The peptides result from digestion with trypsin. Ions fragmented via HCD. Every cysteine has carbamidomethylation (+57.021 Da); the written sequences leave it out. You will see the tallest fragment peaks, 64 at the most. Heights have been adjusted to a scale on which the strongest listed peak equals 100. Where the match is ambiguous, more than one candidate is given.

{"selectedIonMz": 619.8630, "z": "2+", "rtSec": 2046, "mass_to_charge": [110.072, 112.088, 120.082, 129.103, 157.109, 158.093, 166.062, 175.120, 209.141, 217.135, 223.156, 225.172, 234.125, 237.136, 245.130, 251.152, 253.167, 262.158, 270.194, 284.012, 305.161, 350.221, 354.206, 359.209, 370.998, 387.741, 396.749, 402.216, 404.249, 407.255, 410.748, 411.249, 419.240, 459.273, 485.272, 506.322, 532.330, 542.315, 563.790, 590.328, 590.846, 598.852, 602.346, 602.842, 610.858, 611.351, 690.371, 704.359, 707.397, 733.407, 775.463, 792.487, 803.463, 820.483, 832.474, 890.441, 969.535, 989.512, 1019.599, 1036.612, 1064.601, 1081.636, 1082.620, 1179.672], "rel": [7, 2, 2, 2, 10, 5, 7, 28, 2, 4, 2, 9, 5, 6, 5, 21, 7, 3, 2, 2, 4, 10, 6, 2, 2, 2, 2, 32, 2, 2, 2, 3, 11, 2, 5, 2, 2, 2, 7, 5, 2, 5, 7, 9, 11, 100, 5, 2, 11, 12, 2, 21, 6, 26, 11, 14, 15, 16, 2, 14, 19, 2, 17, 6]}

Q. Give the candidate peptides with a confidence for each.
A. RLHVSNIPFR - very high, 99%

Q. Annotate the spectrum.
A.
ion	m/z
parent-NH3++	611.35
y3-NH3	402.22
y1	175.12
b7	820.48
internal-LH	251.15
a7	792.49
b9	1064.60
y9	1082.62
y8	969.54
a9	1036.61
y6	733.41
y7	832.47
parent-H2O++	610.86
b6	707.40
y3	419.24
y1-H2O	157.11
internal-LHV	350.22
immonium H	110.07
b2-NH3	253.17
b7-NH3	803.46
internal-HV	237.14
b6++	354.21
internal-PF	245.13
y1-NH3	158.09
b6-NH3	690.37
y8++	485.27
internal-PF-CO	217.14
y2-NH3	305.16
internal-HV-CO	209.14
immonium R-NH3	112.09
y4	532.33
b3	407.26
b8++	459.27
b4	506.32
b7++	410.75
b2	270.19
immonium F	120.08
internal-LH-CO	223.16

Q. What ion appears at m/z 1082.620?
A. The peak at m/z 1082.620 comes from y9, that is, the last 9 residues (LHVSNIPFR), charge 1+.

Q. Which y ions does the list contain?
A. y1, y3, y4, y6, y7, y8 and y9.

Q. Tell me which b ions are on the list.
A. b2, b3, b4, b6, b7, b8 and b9.